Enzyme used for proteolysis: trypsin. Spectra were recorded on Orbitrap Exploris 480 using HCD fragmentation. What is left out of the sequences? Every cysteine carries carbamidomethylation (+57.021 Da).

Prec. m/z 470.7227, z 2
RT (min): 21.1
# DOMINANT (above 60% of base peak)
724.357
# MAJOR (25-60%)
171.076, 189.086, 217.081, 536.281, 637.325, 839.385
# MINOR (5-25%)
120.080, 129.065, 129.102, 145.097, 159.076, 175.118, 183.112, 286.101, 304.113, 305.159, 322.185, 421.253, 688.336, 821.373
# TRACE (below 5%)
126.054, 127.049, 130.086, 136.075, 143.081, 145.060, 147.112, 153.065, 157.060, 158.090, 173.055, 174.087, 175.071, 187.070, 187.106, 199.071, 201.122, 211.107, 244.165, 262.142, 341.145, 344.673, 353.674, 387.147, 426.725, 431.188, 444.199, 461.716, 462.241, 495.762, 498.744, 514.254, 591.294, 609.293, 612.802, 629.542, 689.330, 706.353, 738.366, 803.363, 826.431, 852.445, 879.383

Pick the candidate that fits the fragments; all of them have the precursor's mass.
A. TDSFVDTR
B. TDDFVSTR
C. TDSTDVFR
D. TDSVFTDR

C, that is, TDSTDVFR.

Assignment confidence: confident
Peak annotations:
mz,ion
175.118,y1
322.185,y2
421.253,y3
536.281,y4
637.325,y5
724.357,y6
839.385,y7
217.081,b2
304.113,b3
158.090,y1-NH3
305.159,y2-NH3
706.353,y6-H2O
353.674,y6-H2O²⁺
821.373,y7-H2O
199.071,b2-H2O
286.101,b3-H2O
387.147,b4-H2O
189.086,a2
461.716,precursor-H2O²⁺
120.080,immonium F